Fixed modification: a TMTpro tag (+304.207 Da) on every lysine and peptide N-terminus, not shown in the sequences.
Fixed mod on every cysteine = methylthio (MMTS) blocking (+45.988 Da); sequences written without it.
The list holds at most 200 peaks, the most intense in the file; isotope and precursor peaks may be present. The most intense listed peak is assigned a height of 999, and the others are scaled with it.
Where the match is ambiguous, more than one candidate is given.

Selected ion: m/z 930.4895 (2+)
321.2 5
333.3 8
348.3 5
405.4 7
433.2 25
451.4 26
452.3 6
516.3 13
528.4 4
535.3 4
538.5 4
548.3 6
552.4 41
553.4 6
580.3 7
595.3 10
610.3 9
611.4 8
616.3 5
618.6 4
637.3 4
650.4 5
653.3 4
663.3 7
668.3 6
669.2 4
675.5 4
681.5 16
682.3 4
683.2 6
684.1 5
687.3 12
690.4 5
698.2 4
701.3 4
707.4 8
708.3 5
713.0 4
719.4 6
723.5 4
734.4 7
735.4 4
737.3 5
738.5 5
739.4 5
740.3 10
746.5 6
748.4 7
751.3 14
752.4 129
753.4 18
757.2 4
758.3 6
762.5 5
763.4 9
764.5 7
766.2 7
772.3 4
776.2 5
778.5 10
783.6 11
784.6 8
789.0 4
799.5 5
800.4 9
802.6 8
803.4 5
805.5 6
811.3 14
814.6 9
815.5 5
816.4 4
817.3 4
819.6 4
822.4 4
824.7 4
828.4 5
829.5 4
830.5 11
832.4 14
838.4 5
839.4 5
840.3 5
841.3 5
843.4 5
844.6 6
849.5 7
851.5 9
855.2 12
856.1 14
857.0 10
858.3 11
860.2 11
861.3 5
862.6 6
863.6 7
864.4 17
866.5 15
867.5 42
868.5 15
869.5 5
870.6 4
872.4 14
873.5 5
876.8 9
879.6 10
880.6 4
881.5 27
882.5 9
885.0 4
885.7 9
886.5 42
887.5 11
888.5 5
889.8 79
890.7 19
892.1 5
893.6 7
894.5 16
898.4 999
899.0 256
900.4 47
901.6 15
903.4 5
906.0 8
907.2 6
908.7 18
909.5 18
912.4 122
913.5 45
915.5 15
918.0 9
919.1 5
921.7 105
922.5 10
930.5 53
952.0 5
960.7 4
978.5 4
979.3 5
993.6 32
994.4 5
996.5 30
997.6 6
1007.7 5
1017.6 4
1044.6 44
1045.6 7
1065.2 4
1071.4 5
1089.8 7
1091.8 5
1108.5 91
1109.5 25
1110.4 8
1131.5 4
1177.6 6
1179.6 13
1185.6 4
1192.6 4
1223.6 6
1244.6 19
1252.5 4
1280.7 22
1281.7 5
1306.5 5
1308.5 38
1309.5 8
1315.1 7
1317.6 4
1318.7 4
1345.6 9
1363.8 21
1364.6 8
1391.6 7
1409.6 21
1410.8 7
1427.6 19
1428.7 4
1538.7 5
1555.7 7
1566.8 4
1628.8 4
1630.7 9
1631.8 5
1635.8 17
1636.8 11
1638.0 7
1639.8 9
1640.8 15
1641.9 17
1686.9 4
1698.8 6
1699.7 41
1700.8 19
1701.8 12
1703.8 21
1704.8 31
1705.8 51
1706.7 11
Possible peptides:
1. QM[Oxidation]GNLEDAETK - confident
Modifications: oxidation on M2 | Molecular formula: C65[13C]14H132N16[15N]4O28S | Monoisotopic mass: 1858.9592 Da | Precursor mass error: +2.8 ppm | Cleavages seen: 7 of 10 | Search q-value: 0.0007 | Protein match: Protein ELYS (AHCTF1, Q8WYP5) | Position in protein: 1376-1386 | Organism: Homo sapiens | Precursor neutral mass: 1858.964 Da | Residues the ladder does not order: G3-L5, A8-E9
Assignments: 451.4 [y(1)] | 752.4 [y(4)] | 867.5 [y(5)] | 996.5 [y(6)] | 1280.7 [y(9)] | 433.2 [b(1)] | 993.6 [b(6)] | 1108.5 [b(7)] | 1308.5 [b(9)] | 1409.6 [b(10)] | 921.7 [precursor-H2O^2] | 452.3 [y(1) M+1] | 753.4 [y(4) M+1] | 868.5 [y(5) M+1] | 994.4 [b(6) M+1] | 997.6 [y(6) M+1] | 1281.7 [y(9) M+1] | 1309.5 [b(9) M+1]

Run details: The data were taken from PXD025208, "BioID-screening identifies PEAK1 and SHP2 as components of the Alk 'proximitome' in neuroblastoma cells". The sample comes from Homo sapiens. Streptavidin pull-down of biotinylated proteins, on-bead LysC/trypsin digestion, TMTpro 16-plex labelling, high-pH reversed-phase fractionation into 5 fractions; nanoLC C18 on Orbitrap Fusion Lumos, SPS-MS3 reporter quantitation. The sample: strain: neuroblastoma cell line expressing inducible ALK-BirA*; material: cells; extract: streptavidin pull-down of biotinylated proteins. Enzyme used for proteolysis: trypsin. Spectra were recorded on Orbitrap Fusion Lumos using CID fragmentation. Expect fragment mass errors of up to 0.5 m/z.